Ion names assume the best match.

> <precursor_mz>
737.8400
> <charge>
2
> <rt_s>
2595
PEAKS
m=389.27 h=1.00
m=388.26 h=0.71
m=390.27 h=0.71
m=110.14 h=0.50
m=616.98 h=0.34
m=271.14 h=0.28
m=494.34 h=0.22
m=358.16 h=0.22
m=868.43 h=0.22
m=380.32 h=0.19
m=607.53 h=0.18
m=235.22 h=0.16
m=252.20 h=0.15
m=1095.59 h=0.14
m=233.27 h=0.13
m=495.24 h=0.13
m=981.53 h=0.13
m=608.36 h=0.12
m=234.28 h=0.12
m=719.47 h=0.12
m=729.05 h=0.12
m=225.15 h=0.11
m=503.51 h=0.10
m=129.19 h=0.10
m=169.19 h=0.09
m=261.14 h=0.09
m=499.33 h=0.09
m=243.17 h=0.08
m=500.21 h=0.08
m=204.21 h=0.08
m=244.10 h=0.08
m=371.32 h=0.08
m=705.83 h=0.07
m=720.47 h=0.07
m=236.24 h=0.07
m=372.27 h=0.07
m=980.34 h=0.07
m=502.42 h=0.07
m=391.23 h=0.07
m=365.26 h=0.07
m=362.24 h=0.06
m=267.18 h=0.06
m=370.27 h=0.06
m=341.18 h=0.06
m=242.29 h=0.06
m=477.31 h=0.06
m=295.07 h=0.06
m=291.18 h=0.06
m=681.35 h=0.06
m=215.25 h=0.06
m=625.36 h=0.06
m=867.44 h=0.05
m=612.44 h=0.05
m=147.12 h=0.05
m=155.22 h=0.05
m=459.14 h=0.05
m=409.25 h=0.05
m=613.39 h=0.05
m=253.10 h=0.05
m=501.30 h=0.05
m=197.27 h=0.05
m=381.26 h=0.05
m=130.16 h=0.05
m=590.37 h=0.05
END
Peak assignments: 271.14 = y2 +HD; 358.16 = y3 +S; 495.24 = y4 +H; 608.36 = y5 +L; 868.43 = y7 +ME; 981.53 = y8 +I; 1095.59 = y9 +N; 616.98 = y10^2 +H; 681.35 = y11^2 +E; 243.17 = b2 +LE; 380.32 = b3 +H; 494.34 = b4 +N; 607.53 = b5 +I; 867.44 = b7 +ME; 341.18 = y3-17; 719.47 = y6-18; 225.15 = b2-18; 362.24 = b3-18; 215.25 = a2; 729.05 = parent-18^2; 110.14 = immonium H; 381.26 = b3 iso1
Best hit: LEHNIMELHSHD - very strong
Chemical formula: C62H95N19O21S; Matched intensity: 39%; Bonds covered: 9 of 11; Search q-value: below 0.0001; Measured neutral mass: 1473.665 Da; Order taken from the database: M6-E7, H11-D12

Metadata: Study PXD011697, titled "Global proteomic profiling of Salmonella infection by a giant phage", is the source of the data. Sample origin: Salmonella phage SPN3US. Conditions of this sample: material: cells; medium: M9CA medium with glucose. The digest was prepared with trypsin. Note that the instrument was Orbitrap Fusion Lumos. MS2 resolution: low (0.5 m/z tolerance).